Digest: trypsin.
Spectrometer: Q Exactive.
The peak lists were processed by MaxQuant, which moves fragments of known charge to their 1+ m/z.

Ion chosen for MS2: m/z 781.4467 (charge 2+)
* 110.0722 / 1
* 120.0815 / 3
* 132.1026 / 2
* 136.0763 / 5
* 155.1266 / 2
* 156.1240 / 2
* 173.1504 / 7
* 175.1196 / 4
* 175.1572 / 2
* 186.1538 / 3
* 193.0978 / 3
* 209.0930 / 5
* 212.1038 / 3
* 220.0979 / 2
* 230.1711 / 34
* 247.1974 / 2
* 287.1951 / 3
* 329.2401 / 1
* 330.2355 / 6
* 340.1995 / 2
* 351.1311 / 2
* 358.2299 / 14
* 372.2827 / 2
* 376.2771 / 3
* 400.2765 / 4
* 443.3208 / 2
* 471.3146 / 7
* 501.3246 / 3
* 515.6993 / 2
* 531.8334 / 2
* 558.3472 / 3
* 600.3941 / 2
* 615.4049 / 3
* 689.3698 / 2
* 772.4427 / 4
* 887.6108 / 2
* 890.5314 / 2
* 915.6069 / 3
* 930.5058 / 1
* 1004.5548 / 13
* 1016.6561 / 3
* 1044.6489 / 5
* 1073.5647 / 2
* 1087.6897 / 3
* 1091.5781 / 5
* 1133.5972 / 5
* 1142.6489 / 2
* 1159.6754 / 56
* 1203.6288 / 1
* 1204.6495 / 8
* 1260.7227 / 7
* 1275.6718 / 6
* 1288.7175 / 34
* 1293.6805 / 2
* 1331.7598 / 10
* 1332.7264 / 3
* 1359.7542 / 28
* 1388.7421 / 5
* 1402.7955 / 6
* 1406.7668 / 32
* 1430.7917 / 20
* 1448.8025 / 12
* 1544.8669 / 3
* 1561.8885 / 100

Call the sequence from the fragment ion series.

The precursor's neutral mass is 1560.879 Da, given m/z 781.4467 and charge 2+.

For the y series, read from the C-terminus and start from water plus a proton (19.018):
y1 132.1026: +113.0848 = L/I
y 1004.5548: +872.4522 = a gap, left open
y 1091.5781: +87.0233 = S
End of the y ladder to MH+: 470.31 = perhaps L/I + Q, after taking off the terminal +229.16 (order unknown)

The b series goes from the N-terminus, and its starting value is a proton (1.007):
b1 358.2299: +357.2226 = Q with the terminal +229.16
b2 471.3146: +113.0847 = L/I
b3 558.3472: +87.0326 = S
b4 915.6069: +357.2597 = K(+229.16)
b5 1044.6489: +129.0420 = E
b6 1159.6754: +115.0265 = D
b7 1288.7175: +129.0421 = E
b8 1359.7542: +71.0367 = A
b9 1430.7917: +71.0375 = A
From the end of the b ladder to the whole peptide (MH+, less water): 113.08 = L/I

The spectrum matches (tmt)-QLSK(tmt)EDEAAL, whose calculated mass is 1560.876 Da. These steps cannot tell L from I.

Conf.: secure
Assigned peaks:
132.1026 → y1
230.1711 → tag ion
330.2355 → a1
358.2299 → b1
443.3208 → a2
471.3146 → b2
558.3472 → b3
689.3698 → int. SK(tmt)ED
772.4427 → precursor-H2O^2+
887.6108 → a4
915.6069 → b4
1004.5548 → y7
1016.6561 → a5
1044.6489 → b5
1073.5647 → y8-H2O
1091.5781 → y8
1142.6489 → b6-NH3
1159.6754 → b6
1260.7227 → a7
1288.7175 → b7
1331.7598 → a8
1359.7542 → b8
1402.7955 → a9
1430.7917 → b9
1561.8885 → precursor